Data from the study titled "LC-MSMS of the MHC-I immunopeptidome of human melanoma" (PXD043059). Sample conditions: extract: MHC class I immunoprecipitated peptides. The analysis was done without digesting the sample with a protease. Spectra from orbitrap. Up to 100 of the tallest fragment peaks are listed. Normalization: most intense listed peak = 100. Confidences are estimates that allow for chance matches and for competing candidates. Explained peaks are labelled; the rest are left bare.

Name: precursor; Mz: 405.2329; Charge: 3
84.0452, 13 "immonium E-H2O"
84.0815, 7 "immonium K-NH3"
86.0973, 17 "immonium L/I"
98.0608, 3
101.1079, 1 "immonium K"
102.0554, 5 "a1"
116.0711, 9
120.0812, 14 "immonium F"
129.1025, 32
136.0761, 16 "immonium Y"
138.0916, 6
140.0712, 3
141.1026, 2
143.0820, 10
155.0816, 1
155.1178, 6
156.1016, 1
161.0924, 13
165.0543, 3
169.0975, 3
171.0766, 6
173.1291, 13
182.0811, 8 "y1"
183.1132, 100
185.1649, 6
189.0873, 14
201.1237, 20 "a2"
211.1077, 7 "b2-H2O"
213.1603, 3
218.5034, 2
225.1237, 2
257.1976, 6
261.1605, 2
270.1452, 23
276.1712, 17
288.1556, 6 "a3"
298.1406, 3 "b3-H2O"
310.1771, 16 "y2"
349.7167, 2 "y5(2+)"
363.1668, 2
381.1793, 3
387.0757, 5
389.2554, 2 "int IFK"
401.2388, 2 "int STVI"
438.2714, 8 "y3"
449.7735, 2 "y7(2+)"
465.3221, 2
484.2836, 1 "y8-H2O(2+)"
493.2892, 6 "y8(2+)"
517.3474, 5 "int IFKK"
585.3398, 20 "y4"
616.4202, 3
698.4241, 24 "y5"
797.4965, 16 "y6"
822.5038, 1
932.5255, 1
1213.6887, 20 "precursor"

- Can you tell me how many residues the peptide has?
  10 residues long.

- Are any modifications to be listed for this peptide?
  No, none to report.

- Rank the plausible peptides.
  1) EVSTVIFKKY (prob. 0.99)

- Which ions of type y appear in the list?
  y1, y2, y3, y4, y5, y6, y7 and y8.

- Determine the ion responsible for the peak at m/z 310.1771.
  The annotation at m/z 310.1771 is y2, which stands for the last 2 residues (KY), charge 1+.

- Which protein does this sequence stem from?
  Retinoblastoma-like protein 1 (RBL1, P28749), residues 130 to 139.